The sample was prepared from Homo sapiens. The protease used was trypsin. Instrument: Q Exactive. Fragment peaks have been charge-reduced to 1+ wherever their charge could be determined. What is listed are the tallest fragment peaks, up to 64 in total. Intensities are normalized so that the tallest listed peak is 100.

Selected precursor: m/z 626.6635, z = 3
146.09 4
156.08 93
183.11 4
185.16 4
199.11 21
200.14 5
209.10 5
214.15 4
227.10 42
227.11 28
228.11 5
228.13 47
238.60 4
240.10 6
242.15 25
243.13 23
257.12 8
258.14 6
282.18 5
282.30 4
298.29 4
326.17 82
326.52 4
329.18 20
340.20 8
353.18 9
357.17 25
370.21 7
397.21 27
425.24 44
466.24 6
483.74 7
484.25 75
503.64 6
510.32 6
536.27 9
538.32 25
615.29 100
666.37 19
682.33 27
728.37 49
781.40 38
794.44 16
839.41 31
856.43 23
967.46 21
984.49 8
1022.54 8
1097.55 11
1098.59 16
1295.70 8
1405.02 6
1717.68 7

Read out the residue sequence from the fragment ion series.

Precursor m/z = 626.6635, charge = 3+, neutral mass = 1876.969 Da.

Start at 19.018 (water plus a proton) and follow the y series from the C-terminus:
y1 156.08: +137.06 = H
y2 227.11: +71.03 = A
y3 340.20: +113.09 = L/I
y4 397.21: +57.01 = G
y5 484.25: +87.04 = S
y6 615.29: +131.04 = M
y7 728.37: +113.08 = L/I
y8 856.43: +128.06 = Q
y9 984.49: +128.06 = Q
y ion 1295.70: +311.21 = a gap, not read here
Interval from the last y ion to the full peptide (MH+): 582.28 = a gap, not read here

b series, N-terminal residue first, counted from a proton (1.007):
b ion 228.13: +227.12 = a gap, perhaps A + R, or L/I + N, or Q + V
b ion 357.17: +129.04 = E
b ion 682.33: +325.16 = a gap, not read here
b ion 781.40: +99.07 = V
b ion 1022.54: +241.14 = a gap, perhaps L/I + Q

Across the two ladders, b 357.17 to the complement of y 1295.70: 226.11 = a gap, perhaps E + P
Across the two ladders, b 682.33 to the complement of y 1295.70: 99.05 = V
Across the two ladders, b 781.40 to the complement of y 984.49: 113.09 = L/I

What the steps support is <227.12>E<226.11>VVLQQLMSGLAH; they leave the rest open. Mass does not tell L from I, so L stands for either.

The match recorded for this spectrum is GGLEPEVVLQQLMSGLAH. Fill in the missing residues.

227.12 = GGL (calculated 227.127)
226.11 = PE (calculated 226.095)
Whole peptide: calculated 1876.972 Da, measured 1876.969.

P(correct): 99%
Marked peaks: 156.08: y1 | 199.11: int(EP-CO) | 200.14: a3 | 209.10: y2-H2O | 214.15: int(LQ-CO) | 227.10: int(EP) | 227.11: y2 | 228.13: b3 | 242.15: int(LQ) | 243.13: int(LE) | 257.12: int(QQ) | 258.14: int(SGL) | 326.17: int(PEV) | 329.18: a4 | 340.20: y3 | 357.17: b4 | 370.21: int(LQQ) | 397.21: y4 | 425.24: int(PEVV) | 466.24: y5-H2O | 483.74: y9-H2O 2+ | 484.25: y5 | 538.32: int(PEVVL) | 615.29: y6 | 666.37: int(PEVVLQ) | 682.33: b7 | 728.37: y7 | 781.40: b8 | 839.41: y8-NH3 | 856.43: y8 | 967.46: y9-NH3 | 984.49: y9 | 1022.54: b10 | 1295.70: y12